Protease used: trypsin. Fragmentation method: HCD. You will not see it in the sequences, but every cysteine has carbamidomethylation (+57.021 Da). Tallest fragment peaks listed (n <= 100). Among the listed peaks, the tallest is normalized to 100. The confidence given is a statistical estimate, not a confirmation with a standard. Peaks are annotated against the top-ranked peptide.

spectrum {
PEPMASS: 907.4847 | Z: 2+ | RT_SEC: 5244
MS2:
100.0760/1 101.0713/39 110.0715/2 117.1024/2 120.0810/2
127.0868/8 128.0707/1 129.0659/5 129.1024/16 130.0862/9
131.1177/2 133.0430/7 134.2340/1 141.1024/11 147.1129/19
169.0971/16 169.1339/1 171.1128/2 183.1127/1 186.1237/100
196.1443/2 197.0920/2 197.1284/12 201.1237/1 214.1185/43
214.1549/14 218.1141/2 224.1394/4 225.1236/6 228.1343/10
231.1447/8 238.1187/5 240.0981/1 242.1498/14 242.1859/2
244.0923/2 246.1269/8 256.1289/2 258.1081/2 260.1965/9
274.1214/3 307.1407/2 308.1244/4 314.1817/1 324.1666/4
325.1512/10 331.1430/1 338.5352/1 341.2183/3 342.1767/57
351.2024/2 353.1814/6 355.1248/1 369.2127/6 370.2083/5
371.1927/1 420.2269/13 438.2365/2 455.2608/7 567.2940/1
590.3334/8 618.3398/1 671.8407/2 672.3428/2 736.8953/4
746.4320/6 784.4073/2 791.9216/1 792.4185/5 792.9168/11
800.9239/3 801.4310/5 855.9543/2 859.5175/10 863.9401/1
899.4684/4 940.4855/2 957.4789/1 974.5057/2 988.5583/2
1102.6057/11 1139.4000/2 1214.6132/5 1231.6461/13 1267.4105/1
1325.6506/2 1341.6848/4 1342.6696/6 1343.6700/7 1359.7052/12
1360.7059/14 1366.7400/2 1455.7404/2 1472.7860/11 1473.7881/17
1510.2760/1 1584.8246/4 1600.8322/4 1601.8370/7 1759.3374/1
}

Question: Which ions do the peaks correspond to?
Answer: 147.1129: y1+, 260.1965: y2+, 420.2269: y3+, 590.3334: y5+, 746.4320: y6+, 859.5175: y7+, 988.5583: y8+, 1102.6057: y9+, 1231.6461: y10+, 1359.7052: y11+, 1472.7860: y12+, 736.8953: y12++, 1600.8322: y13+, 800.9239: y13++, 214.1185: b2+, 342.1767: b3+, 455.2608: b4+, 129.1024: y1-H2O+, 130.0862: y1-NH3+, 242.1859: y2-H2O+, 1214.6132: y10-NH3+, 1341.6848: y11-H2O+, 1342.6696: y11-NH3+, 671.8407: y11-NH3++, 791.9216: y13-H2O++, 792.4185: y13-NH3++, 197.0920: b2-NH3+, 324.1666: b3-H2O+, 325.1512: b3-NH3+, 438.2365: b4-NH3+, 186.1237: a2+, 314.1817: a3+, 171.1128: int. GL, 214.1549: int. QL-CO, 228.1343: int. VQ, 240.0981: int. QE-H2O, 242.1498: int. QL, 244.0923: int. EN, 246.1269: int. LC-CO, 258.1081: int. QE, 274.1214: int. LC, 331.1430: int. GLC, 341.2183: int. VQL, 353.1814: int. LQE-H2O, 370.2083: int. QLQ, 371.1927: int. LQE, 101.0713: immonium Q, 133.0430: immonium C(cam), 672.3428: y11-NH3++ iso1, 801.4310: y13++ iso1, 1343.6700: y11-NH3+ iso1, 1360.7059: y11+ iso1, 1473.7881: y12+ iso1, 1601.8370: y13+ iso1

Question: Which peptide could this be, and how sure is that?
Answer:
#1 NVQLQENEIRGLCLK, probability 0.99

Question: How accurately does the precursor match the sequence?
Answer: The calculated m/z comes out at 907.4831, for an error of +1.8 ppm.

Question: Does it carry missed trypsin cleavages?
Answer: 1, on the C-terminal side of R10.